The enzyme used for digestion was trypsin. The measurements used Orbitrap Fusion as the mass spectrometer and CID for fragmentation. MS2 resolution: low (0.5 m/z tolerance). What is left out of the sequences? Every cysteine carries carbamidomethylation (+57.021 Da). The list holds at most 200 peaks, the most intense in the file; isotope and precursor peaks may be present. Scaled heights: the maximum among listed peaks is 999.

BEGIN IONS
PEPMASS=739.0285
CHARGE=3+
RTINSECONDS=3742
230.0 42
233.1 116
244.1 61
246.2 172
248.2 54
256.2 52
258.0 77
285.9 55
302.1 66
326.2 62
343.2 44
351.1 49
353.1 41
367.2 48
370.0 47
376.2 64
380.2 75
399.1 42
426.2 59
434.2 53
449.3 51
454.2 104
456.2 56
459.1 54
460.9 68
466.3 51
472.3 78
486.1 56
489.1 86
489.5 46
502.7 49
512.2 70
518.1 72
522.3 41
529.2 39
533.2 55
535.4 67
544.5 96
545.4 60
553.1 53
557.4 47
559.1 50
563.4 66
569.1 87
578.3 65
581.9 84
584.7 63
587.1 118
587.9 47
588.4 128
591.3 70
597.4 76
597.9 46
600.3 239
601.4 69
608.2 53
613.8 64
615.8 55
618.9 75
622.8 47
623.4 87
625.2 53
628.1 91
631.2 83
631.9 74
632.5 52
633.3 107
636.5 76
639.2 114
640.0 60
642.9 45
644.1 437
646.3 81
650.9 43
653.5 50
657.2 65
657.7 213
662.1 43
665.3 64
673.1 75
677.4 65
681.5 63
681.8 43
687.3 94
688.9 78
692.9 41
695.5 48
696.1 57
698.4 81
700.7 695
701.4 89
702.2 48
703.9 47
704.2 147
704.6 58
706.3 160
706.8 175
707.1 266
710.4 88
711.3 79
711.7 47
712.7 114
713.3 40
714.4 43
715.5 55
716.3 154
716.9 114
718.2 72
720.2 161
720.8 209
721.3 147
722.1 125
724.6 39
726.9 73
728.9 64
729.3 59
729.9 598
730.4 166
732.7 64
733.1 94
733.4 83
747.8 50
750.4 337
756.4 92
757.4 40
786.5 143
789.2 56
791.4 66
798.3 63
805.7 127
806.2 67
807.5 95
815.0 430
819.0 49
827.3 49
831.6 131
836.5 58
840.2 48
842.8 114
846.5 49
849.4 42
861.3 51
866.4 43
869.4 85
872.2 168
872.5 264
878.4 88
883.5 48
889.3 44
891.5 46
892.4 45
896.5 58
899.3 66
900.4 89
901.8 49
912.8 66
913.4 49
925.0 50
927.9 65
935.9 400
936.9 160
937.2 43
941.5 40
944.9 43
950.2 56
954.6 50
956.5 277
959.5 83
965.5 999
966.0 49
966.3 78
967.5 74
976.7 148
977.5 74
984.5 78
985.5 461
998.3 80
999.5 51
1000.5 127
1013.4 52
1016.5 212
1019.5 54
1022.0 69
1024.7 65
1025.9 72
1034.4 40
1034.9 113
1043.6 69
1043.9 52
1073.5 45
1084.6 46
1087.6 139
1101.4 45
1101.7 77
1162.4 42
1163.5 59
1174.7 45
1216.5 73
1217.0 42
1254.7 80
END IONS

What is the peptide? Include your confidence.
DGLGEDEGKDRQEELQAVVK - 99%

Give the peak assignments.
- 246.2: y2
- 544.5: y5
- 786.5: y7
- 1043.6: y9
- 600.3: y10++
- 750.4: y13++
- 815.0: y14++
- 872.5: y15++
- 965.5: y17++
- 644.1: y17+++
- 700.7: y19+++
- 343.2: b4
- 472.3: b5
- 716.3: b7
- 1016.5: b10
- 900.4: b16++
- 935.9: b17++
- 985.5: b18++
- 1034.9: b19++
- 454.2: b5-H2O
- 976.7: b18-H2O++
- 587.1: b6 or b11++
- 733.1: precursor-H2O+++

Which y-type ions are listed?
y2, y5, y7, y9, y10, y13, y14, y15, y17 and y19.

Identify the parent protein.
Ribosome recycling factor domain-containing protein (AB1Y20_008078, A0AB34IVU5), residues 196 to 215.

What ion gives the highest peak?
m/z 965.5: y17++, the last 17 residues (GEDEGKDRQEELQAVVK), charge 2+.